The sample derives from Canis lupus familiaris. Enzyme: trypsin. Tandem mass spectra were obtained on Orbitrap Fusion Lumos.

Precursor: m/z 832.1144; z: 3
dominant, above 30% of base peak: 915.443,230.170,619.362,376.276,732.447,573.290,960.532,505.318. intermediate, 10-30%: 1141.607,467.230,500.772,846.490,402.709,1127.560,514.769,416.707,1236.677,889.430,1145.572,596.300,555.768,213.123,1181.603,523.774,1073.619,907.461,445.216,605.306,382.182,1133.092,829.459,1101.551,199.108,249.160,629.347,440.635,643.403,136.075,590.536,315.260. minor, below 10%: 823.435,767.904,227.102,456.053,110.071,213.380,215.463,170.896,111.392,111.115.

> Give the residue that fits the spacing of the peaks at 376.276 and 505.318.
A gap of 129.042 fits glutamate (E), residue mass 129.043.

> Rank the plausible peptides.
[Acetyl]-AVPETRPNHTIYINNLNEK[TMT6plex]
Match confidence: very high, 99%
Runners-up: n/a

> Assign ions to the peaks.
whole tag at 230.170 | y3 at 619.362 | y1 at 376.276 | y4 at 732.447 | b10^2 at 573.290 | y6 at 960.532 | y2 at 505.318 | y17^2 at 1141.607 | y5 at 846.490 | b10-H2O at 1127.560 | y8 at 1236.677 | b10 at 1145.572 | b2 at 213.123 | y7 at 1073.619 | b8 at 907.461 | y17-NH3^2 at 1133.092 | y5-NH3 at 829.459 | internal-PE-CO at 199.108 | imm(Y) at 136.075 | b13^2 at 767.904 | internal-PE at 227.102 | imm(H) at 110.071

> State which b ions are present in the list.
b2, b8, b10 and b13.